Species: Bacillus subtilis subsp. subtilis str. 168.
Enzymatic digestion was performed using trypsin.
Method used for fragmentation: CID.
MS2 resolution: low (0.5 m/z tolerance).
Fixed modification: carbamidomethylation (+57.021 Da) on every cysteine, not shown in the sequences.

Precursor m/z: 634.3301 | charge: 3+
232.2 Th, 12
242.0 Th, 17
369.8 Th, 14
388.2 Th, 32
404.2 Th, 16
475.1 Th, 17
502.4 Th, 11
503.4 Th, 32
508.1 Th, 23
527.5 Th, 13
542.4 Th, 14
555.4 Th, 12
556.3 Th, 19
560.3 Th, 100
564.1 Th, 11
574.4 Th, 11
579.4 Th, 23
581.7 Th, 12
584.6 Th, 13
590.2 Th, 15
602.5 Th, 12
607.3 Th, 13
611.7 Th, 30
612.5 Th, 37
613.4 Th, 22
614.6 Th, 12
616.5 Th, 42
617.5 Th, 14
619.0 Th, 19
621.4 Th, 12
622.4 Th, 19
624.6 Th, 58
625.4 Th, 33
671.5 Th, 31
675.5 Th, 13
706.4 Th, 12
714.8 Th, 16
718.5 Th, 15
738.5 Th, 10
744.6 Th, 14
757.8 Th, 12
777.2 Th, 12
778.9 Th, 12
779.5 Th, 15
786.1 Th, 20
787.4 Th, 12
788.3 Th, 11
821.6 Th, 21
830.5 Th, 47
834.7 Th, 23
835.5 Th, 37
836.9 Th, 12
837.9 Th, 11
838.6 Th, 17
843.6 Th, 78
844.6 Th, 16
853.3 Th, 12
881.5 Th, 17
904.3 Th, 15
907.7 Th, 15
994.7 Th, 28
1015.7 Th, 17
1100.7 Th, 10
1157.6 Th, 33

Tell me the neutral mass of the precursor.
Using (m/z − 1.00728) × 3, the mass is 1899.968 Da.

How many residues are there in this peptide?
Residues: 19.

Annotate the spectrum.
| m/z | ion |
|---|---|
| 232.2 | y2 +GR |
| 388.2 | y4 +GV |
| 503.4 | y5 +D |
| 560.3 | y6 +G |
| 744.6 | y8 +IA |
| 907.7 | y9 +Y |
| 830.5 | y17++ |
| 242.0 | b2 +LQ |
| 624.6 | b6 |
| 881.5 | b9 +AGE |
| 994.7 | b10 +L |
| 1157.6 | b11 +Y |
| 579.4 | b11++ |
| 671.5 | b13++ +IA |
| 757.8 | b15++ +GD |
| 786.1 | b16++ +G |
| 835.5 | b17++ +V |
| 542.4 | y6-H2O |
| 607.3 | b6-NH3 |
| 777.2 | b16-H2O++ |

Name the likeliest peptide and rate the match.
1) LQPEGVAGELYIAGDGVGR (firm)

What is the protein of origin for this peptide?
Surfactin synthase subunit 1 (srfAA, P27206), residues 797 to 815.

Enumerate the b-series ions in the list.
b2, b6, b9, b10, b11, b13, b15, b16 and b17.

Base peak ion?
m/z: 560.3 | Ion: y6 | Description: the last 6 residues (GDGVGR), charge 1+

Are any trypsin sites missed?
No, none.